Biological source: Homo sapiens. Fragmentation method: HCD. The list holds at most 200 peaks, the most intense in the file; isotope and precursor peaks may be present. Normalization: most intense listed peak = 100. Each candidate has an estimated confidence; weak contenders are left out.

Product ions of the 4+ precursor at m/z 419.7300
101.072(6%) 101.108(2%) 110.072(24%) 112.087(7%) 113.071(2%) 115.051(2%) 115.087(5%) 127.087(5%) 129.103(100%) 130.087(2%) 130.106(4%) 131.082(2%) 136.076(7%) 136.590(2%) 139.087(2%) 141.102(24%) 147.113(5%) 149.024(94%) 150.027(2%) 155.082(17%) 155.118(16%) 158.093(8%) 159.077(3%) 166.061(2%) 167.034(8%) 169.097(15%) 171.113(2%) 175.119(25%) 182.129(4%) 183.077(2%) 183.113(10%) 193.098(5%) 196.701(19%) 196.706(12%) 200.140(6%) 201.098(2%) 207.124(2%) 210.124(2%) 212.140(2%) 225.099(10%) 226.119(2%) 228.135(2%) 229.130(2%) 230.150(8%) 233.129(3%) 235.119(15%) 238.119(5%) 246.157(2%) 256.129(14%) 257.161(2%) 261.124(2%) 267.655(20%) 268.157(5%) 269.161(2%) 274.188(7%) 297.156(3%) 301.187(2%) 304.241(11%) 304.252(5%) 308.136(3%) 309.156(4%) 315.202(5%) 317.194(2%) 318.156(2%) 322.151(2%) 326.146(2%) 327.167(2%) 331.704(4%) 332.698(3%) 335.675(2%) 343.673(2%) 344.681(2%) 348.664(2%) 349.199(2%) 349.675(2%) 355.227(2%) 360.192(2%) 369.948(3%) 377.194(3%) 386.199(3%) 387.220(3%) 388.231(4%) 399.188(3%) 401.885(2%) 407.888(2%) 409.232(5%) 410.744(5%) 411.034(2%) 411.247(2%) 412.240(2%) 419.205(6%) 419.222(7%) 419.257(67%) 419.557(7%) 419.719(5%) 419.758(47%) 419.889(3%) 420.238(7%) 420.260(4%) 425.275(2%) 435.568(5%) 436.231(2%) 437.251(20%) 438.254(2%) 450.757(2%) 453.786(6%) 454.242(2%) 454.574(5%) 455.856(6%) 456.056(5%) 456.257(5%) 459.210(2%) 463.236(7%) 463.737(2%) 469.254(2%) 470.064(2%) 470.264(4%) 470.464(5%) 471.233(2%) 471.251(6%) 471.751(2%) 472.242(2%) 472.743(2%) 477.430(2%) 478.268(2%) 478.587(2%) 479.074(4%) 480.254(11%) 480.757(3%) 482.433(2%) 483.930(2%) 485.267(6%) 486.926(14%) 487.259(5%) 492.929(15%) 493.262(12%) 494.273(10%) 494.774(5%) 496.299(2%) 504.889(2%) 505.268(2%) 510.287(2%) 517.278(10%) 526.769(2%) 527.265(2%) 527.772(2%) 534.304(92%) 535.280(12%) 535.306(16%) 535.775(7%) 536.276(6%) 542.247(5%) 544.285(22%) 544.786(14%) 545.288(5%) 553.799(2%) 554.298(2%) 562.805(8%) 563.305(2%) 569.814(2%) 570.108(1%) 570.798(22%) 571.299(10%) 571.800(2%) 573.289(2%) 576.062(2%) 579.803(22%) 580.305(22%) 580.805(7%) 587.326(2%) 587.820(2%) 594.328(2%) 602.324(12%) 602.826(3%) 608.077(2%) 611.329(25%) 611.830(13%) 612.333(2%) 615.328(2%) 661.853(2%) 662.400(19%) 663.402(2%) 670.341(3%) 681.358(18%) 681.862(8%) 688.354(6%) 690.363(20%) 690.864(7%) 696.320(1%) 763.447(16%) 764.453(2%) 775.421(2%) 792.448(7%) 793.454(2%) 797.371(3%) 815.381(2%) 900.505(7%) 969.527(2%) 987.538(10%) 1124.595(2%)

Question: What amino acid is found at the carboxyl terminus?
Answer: Arginine (R)

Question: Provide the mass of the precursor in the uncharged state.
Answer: (m/z − 1.00728) × 4 = 1674.891 Da.

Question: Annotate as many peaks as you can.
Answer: 175.119 y1 +R | 274.188 y2 +V | 437.251 y3 +Y | 534.304 y4 +P | 267.655 y4(2+) | 662.400 y5 +K | 331.704 y5(2+) | 763.447 y6 +T | 900.505 y7 +H | 450.757 y7(2+) | 987.538 y8 +S | 494.273 y8(2+) | 1124.595 y9 +H | 562.805 y9(2+) | 611.329 y10(2+) +P | 407.888 y10(3+) | 661.853 y11(2+) +T | 690.363 y12(2+) +G | 492.929 y13(3+) +P | 369.948 y13(4+) | 200.140 b2 +KA | 228.135 b5(2+) +PGT | 158.093 y1-NH3 | 257.161 y2-NH3 | 517.278 y4-NH3 | 969.527 y8-H2O | 485.267 y8-H2O(2+) | 553.799 y9-H2O(2+) | 602.324 y10-H2O(2+) | 681.358 y12-H2O(2+) | 182.129 b2-H2O | 183.113 b2-NH3 | 169.097 b4-NH3(2+) | 101.108 a1 | 127.087 internal PG-CO | 131.082 internal GT-CO | 155.082 internal PG | 159.077 internal GT | 207.124 internal PH-CO | 212.140 internal TK-H2O | 225.099 internal HS | 226.119 internal APG | 230.150 internal TK | 233.129 internal PY-CO | 235.119 internal PH | 238.119 internal PGT-H2O | 256.129 internal PGT | 261.124 internal PY | 308.136 internal SHT-H2O | 322.151 internal PHS | 326.146 internal SHT | 327.167 internal APGT | 360.192 internal PYV | 454.242 internal SHTK | 459.210 internal PHSH | 688.354 internal PHSHTK | 110.072 H immonium | 112.087 R-NH3 immonium | 136.076 Y immonium | 268.157 y4(2+)+i | 438.254 y3+i | 493.262 y13(3+)+i | 494.774 y8(2+)+i | 535.306 y4+i | 554.298 y9-H2O(2+)+i | 563.305 y9(2+)+i | 602.826 y10-H2O(2+)+i | 611.830 y10(2+)+i | 612.333 y10(2+)+2i | 663.402 y5+i | 681.862 y12-H2O(2+)+i | 690.864 y12(2+)+i | 764.453 y6+i

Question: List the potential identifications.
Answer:
  KAPGTPHSHTKPYVR 0.90